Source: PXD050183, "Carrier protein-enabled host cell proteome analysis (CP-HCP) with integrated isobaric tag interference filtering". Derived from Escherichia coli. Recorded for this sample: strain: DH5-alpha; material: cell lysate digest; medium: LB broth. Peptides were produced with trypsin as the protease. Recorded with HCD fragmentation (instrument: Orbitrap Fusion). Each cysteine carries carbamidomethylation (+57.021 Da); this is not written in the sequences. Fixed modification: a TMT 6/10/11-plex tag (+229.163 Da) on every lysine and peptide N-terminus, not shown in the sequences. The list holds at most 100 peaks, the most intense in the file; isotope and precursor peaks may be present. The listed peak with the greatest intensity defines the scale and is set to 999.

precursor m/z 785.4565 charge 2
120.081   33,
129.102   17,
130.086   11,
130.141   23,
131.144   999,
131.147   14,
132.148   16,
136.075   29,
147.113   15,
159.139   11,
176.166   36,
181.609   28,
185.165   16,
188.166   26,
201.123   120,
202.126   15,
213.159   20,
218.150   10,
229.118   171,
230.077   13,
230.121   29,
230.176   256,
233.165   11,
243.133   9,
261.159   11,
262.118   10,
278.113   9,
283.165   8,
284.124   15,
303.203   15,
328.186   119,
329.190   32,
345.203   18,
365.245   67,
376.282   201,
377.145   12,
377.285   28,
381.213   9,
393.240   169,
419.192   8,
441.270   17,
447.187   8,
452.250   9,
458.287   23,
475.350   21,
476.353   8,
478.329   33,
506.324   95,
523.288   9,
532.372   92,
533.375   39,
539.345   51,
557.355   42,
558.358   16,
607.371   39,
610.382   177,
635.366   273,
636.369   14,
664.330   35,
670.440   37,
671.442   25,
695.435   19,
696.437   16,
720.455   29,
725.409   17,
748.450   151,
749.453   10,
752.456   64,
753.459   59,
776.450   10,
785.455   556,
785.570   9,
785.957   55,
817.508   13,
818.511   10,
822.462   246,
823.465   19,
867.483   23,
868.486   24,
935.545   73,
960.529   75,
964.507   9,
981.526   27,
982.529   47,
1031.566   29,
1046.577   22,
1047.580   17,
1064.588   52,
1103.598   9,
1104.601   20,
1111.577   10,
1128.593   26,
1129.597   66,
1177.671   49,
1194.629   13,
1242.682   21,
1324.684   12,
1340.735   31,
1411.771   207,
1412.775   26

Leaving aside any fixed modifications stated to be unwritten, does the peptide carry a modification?
No, nothing to report.

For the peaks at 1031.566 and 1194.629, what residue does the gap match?
The observed gap, 163.063, agrees with the residue mass of tyrosine (Y), 163.063.

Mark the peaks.
376.282: y1 +K
539.345: y2 +Y
610.382: y3 +A
725.409: y4 +D
822.462: y5 +P
935.545: y6 +L
1064.588: y7 +E
1177.671: y8 +I
393.240: b1 +Y
506.324: b2 +I
635.366: b3 +E
748.450: b4 +L
960.529: b6 +PD
1031.566: b7 +A
1194.629: b8 +Y
1046.577: y7-H2O
365.245: a1
478.329: a2
607.371: a3
720.455: a4
776.450: p-H2O++
785.455: p++
243.133: internal IE
284.124: internal PDA
447.187: internal PDAY
136.075: immonium Y
130.141: reporter ion
131.144: reporter ion
131.147: reporter ion
132.148: reporter ion iso1
377.285: y1 iso1
636.369: b3 iso1
749.453: b4 iso1
785.957: p++ iso1
823.465: y5 iso1
1047.580: y7-H2O iso1

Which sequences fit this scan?
YIELPDAYK (prob. 99%)